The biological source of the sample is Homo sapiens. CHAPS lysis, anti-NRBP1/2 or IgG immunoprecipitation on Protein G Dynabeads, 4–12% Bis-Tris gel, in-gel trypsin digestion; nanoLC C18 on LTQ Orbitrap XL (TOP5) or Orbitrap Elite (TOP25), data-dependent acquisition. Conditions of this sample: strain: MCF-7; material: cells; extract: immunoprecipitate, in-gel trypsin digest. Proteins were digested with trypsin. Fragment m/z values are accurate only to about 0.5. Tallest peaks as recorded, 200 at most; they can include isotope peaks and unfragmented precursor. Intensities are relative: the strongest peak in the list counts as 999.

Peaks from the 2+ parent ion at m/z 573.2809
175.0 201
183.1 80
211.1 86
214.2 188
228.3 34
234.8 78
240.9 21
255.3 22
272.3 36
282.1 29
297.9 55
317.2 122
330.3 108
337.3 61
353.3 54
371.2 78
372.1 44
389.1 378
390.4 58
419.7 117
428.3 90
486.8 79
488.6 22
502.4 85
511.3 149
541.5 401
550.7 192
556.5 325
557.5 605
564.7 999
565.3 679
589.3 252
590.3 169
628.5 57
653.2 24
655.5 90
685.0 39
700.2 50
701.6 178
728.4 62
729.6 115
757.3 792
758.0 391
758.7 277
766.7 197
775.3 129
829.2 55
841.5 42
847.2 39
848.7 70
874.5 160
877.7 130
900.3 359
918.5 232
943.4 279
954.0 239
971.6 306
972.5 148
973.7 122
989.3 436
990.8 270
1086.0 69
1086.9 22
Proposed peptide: RAAEEAEE(me)AR [fairly confident]
Elemental formula: C45H76N16O19 | Precursor error: -0.0 ppm | Matched intensity: 49% | Cleavages seen: 9 of 9 | Organism: Homo sapiens | Neutral mass: 1144.547 Da | Order taken from the database: none
Annotated peaks:
- precursor-H2O 2+, 564.7
- b7, 757.3
- b5, 557.5
- y9, 989.3
- y3, 389.1
- b8, 900.3
- b9, 971.6
- a9, 943.4
- y5, 589.3
- y8, 918.5
- y1, 175.0
- b9 13C, 972.5
- b4, 428.3
- b2-NH3, 211.1
- y3-H2O, 371.2
- b6, 628.5
- y7-H2O, 829.2
- y6-H2O, 700.2
- y7, 847.2
- b3-NH3, 282.1